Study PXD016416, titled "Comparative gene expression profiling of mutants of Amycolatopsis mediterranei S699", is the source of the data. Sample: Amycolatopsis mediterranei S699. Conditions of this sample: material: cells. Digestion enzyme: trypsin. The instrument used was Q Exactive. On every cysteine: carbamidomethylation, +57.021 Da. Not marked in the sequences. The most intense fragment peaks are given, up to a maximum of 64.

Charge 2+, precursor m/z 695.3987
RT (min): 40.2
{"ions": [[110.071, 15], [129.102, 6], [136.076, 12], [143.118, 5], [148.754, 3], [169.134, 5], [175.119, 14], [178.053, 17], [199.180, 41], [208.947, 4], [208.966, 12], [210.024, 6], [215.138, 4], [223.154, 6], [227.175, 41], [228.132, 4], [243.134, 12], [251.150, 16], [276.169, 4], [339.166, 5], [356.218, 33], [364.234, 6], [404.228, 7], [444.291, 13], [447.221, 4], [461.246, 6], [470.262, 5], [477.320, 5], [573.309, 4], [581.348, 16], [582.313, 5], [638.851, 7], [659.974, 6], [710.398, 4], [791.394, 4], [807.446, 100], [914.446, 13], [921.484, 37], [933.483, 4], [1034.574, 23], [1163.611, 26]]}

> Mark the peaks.
y(7) = 807.446 | b(2) = 227.175 | a(2) = 199.180 | y(8) = 921.484 | b(3) = 356.218 | y(10) = 1163.611 | y(9) = 1034.574 | y(5) = 581.348 | Imm-H = 110.071 | y(1) = 175.119 | y(4) = 444.291 | int LE = 243.134 | y(7)++ = 404.228 | y(11)++ = 638.851 | y(8)++ = 461.246 | y(10)++ = 582.313 | int LELN = 470.262 | int LN = 228.132 | int LE-CO = 215.138 | y(10)-H2O++ = 573.309 | y(6) = 710.398

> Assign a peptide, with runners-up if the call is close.
ILELNPEHGLVR, very high, 99%

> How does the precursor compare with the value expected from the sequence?
Calculated m/z: 695.3961; error: +3.8 ppm.

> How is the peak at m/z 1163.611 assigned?
The signal at m/z 1163.611 corresponds to y(10), namely the last 10 residues (ELNPEHGLVR), charge 1+.

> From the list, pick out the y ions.
y1, y4, y5, y6, y7, y8, y9, y10 and y11.